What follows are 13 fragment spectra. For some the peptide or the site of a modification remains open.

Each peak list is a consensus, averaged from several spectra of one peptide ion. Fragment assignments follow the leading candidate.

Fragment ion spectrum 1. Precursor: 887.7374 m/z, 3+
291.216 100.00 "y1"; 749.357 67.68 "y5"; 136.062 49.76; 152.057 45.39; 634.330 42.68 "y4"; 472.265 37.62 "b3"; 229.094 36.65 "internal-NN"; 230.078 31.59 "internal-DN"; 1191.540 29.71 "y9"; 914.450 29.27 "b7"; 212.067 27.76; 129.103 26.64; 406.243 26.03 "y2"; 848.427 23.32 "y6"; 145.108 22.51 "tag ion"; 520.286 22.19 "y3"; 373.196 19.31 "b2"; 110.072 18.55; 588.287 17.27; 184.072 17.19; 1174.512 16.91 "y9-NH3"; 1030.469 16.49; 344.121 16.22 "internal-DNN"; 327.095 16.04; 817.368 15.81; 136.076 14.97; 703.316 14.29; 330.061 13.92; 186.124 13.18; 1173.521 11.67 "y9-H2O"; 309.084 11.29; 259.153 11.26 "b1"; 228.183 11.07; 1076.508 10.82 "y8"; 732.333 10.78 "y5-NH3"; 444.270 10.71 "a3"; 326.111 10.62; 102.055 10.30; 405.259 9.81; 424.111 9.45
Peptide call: [iTRAQ4plex]-NNVDNNVDNNNVDNNVDNNDK[iTRAQ4plex]
P(correct): 99%
Chemical formula: C98[13C]6H165N35[15N]2O45

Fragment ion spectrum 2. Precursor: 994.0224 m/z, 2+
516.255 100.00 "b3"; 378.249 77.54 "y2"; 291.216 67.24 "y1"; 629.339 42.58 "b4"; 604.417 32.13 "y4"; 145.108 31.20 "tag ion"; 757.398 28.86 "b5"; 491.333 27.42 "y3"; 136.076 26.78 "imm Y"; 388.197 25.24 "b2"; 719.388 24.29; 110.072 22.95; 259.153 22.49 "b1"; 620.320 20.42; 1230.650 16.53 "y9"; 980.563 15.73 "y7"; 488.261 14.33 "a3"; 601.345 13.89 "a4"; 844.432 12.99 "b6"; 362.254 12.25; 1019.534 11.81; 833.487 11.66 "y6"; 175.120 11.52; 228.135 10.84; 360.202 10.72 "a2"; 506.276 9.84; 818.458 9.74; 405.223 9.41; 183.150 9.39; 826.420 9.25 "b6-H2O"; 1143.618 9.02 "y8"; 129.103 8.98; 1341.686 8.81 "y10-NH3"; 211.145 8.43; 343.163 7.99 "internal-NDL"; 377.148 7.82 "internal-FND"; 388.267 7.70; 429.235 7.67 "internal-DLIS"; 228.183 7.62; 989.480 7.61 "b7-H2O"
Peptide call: [iTRAQ4plex]-NEQIQSYFNDLISK[iTRAQ4plex]
P(correct): 99%
Chemical formula: C83[13C]6H139N21[15N]2O28
Organism: Plasmodium falciparum

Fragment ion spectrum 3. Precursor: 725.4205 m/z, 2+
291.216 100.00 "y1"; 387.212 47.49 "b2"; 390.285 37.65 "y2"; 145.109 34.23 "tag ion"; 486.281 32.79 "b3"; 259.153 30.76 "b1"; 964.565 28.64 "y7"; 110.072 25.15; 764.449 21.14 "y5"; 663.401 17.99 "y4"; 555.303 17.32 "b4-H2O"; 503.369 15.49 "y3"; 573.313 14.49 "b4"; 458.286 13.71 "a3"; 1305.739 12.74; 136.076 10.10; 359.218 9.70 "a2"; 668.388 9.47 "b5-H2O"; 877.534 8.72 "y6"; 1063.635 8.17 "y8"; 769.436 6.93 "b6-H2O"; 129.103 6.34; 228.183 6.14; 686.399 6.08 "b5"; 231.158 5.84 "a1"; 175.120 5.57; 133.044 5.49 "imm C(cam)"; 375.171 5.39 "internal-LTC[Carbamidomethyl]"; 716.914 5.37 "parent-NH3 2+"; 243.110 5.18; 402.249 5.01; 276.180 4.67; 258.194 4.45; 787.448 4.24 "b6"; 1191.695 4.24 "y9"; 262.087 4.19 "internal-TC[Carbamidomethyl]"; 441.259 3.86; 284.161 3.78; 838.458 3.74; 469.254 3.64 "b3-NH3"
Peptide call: [iTRAQ4plex]-NQVSLTC[Carbamidomethyl]LVK[iTRAQ4plex]
P(correct): 99%
Chemical formula: C57[13C]6H112N16[15N]2O18S

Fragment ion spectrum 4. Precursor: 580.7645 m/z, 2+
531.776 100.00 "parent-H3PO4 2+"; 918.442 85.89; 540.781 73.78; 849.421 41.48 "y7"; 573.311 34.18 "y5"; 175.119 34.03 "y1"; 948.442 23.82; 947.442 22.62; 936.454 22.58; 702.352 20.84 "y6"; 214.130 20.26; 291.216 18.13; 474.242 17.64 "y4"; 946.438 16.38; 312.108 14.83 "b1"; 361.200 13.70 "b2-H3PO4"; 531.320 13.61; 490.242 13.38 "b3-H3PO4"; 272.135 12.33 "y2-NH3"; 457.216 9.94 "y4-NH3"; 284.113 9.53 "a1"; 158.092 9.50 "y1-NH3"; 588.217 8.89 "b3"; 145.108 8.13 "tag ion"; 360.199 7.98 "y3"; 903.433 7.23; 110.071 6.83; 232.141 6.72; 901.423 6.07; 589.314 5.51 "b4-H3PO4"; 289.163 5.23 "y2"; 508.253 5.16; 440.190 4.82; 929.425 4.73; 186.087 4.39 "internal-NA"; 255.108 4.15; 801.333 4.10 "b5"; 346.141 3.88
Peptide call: [iTRAQ4plex]-S[Phospho]FEVNANR
P(correct): 99%
Chemical formula: C43[13C]3H74N14[15N]O18P

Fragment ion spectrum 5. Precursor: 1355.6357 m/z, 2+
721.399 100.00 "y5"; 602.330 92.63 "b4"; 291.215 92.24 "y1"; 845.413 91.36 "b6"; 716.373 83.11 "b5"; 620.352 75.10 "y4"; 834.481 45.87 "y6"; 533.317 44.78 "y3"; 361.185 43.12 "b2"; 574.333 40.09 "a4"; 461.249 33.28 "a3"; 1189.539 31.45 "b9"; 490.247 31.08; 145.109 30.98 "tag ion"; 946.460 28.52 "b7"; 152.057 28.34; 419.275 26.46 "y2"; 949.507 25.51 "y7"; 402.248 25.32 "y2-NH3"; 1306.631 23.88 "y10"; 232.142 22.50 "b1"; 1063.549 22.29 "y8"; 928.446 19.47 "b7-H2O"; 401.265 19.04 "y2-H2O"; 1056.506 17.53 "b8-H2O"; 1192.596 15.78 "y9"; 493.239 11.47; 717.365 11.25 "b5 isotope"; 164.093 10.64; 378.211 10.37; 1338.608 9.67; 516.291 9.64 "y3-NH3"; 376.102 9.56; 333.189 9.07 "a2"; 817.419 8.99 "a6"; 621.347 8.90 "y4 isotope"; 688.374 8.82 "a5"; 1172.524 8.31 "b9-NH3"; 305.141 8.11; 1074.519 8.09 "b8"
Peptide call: [iTRAQ4plex]-SEQLNETQDTNNENDITSNQK[iTRAQ4plex]
P(correct): 99%
Chemical formula: C102[13C]6H176N32[15N]2O47

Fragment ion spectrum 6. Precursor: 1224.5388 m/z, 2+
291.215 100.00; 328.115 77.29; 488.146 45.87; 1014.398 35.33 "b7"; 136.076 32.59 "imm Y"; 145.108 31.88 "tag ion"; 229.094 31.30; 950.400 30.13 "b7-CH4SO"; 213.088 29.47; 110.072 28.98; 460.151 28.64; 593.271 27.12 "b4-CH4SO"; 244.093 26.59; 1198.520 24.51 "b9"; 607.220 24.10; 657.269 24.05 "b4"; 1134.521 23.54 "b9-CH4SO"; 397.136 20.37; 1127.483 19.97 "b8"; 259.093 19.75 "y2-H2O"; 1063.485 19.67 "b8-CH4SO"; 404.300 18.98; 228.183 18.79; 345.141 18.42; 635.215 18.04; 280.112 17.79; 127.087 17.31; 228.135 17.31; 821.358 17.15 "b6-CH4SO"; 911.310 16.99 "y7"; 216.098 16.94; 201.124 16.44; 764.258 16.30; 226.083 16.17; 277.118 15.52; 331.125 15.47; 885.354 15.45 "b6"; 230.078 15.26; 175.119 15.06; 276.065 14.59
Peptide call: [iTRAQ4plex]-SM[Oxidation]YDNNELALIIPDDC[Carbamidomethyl]FEE
P(correct): 90%
Chemical formula: C102[13C]3H158N23[15N]O39S2

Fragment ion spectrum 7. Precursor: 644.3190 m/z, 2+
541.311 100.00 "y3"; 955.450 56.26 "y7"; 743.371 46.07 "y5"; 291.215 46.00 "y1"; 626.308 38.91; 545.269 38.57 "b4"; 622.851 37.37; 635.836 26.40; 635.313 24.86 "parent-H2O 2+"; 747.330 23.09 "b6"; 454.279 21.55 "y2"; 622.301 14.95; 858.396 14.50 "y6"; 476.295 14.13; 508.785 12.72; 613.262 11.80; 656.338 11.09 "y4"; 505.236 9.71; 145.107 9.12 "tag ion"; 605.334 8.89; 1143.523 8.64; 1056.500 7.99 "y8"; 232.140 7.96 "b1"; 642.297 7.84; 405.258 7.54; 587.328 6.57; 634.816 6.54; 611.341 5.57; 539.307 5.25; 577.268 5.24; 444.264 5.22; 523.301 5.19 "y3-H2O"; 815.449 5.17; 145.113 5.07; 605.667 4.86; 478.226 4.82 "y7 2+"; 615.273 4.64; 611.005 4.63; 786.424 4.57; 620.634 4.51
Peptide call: [iTRAQ4plex]-STPDSDSYK[iTRAQ4plex]
P(correct): 99%
Chemical formula: C49[13C]6H86N12[15N]2O21

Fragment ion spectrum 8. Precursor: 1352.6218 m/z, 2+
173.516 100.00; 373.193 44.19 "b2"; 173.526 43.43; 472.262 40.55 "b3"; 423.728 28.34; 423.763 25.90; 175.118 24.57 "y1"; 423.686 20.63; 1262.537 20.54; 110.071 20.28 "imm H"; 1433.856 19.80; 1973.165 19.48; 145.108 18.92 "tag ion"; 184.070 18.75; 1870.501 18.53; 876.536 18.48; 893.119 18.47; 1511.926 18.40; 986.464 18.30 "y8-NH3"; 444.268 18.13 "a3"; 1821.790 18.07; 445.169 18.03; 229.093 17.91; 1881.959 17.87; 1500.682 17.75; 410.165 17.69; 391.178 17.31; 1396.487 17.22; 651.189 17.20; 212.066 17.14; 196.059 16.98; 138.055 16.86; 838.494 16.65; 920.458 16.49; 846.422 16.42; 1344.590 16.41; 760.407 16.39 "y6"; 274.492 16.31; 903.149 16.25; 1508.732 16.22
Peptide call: [iTRAQ4plex]-NNVNSSNSNFHNNNQDVQIMNR
P(correct): 60%

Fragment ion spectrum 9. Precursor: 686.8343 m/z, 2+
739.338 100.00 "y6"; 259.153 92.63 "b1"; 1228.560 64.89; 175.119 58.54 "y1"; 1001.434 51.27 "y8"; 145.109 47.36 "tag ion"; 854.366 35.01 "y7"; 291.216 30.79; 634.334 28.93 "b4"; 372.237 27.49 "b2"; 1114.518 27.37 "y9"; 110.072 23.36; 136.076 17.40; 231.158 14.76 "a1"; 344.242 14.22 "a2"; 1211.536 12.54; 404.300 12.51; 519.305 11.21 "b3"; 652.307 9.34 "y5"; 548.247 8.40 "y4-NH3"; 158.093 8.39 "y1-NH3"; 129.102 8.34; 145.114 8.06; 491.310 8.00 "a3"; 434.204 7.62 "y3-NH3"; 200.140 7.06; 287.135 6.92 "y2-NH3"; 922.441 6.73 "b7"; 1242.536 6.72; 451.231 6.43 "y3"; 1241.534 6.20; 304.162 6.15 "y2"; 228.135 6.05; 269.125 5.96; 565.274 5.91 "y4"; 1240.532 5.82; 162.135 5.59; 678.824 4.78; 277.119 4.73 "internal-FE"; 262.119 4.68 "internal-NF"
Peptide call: [iTRAQ4plex]-NIFDSSNFER
P(correct): 99%
Chemical formula: C57[13C]3H89N16[15N]O20

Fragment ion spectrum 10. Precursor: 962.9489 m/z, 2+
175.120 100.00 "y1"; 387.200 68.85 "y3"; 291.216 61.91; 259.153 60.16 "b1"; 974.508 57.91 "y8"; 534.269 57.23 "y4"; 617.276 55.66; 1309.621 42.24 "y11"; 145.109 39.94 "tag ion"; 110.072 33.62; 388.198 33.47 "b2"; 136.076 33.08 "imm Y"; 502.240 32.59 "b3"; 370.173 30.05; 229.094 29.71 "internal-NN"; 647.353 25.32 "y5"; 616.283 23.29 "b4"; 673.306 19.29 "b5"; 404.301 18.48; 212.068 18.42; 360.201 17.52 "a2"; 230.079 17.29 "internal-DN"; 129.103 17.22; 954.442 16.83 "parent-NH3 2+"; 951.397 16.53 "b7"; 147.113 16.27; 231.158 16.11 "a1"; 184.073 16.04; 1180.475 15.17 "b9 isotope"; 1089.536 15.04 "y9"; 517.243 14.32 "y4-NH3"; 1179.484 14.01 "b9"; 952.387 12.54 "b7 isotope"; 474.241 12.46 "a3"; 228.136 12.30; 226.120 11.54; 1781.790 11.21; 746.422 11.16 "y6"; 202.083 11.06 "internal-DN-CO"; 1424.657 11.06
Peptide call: [iTRAQ4plex]-NENNGYDNNVIFPDR
P(correct): 99%
Chemical formula: C79[13C]3H121N24[15N]O29

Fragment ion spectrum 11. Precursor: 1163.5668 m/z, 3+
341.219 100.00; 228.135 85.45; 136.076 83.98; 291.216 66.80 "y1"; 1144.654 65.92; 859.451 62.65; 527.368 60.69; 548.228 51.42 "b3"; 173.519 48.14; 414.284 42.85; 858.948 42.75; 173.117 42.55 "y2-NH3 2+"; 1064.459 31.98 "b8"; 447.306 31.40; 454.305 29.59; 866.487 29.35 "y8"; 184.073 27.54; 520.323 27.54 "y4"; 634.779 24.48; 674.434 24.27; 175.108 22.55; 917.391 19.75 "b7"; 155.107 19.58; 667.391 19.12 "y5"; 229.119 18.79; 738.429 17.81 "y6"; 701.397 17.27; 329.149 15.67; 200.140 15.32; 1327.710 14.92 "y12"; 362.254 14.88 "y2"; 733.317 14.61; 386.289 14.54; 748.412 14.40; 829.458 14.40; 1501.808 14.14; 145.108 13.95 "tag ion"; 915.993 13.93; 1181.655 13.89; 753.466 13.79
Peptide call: [iTRAQ4plex]-QC[Carbamidomethyl]DPNSAFFGFM[Oxidation]GIAASSIFSNLGAAFGTAK[iTRAQ4plex]
P(correct): 90%
Chemical formula: C151[13C]6H234N38[15N]2O46S2

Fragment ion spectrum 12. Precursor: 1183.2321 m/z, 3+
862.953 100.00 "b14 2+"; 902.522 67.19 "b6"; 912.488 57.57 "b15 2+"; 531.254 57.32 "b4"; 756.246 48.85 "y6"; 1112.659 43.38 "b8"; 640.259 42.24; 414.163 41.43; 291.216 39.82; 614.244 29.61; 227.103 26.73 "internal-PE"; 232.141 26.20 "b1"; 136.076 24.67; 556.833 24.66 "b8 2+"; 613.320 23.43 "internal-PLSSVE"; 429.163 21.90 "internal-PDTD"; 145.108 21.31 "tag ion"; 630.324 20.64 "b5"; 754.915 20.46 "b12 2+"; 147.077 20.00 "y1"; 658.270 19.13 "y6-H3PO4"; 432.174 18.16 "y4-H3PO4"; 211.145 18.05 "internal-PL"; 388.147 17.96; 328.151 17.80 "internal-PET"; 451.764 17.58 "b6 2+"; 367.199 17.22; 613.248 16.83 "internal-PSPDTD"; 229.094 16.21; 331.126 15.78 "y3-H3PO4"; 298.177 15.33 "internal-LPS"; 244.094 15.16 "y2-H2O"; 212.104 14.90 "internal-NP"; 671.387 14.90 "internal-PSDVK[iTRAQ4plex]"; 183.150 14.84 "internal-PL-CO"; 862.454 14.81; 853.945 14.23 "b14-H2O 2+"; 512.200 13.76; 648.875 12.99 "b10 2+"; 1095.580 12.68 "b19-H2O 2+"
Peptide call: [iTRAQ4plex]-SPSDVK[iTRAQ4plex]PLPSPDTDVPLSSVEIENPETS[Phospho]DQ
P(correct): 80%
Runners-up: [iTRAQ4plex]-SPSDVK[iTRAQ4plex]PLPSPDTDVPLSSVEIENPET[Phospho]SDQ [10%]
The fragments leave the site open.

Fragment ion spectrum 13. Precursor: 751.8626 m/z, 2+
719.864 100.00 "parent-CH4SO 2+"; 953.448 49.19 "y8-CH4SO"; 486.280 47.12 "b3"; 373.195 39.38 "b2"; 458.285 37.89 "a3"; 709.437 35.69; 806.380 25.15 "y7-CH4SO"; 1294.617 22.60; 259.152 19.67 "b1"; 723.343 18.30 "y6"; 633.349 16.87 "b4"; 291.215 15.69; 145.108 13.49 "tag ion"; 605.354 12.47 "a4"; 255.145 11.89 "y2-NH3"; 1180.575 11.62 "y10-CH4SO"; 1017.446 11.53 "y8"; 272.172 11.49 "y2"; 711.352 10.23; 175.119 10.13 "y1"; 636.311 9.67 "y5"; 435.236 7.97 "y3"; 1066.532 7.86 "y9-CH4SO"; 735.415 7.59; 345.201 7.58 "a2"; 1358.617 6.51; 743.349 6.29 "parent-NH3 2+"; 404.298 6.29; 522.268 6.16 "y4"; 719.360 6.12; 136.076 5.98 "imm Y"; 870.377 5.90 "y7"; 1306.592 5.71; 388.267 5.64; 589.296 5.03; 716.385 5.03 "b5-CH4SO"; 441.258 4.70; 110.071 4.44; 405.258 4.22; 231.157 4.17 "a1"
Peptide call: [iTRAQ4plex]-NNIFM[Oxidation]SNSYPR
P(correct): 99%
Chemical formula: C62[13C]3H99N18[15N]O20S

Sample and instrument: This one is from Plasmodium falciparum. Frag. method: HCD.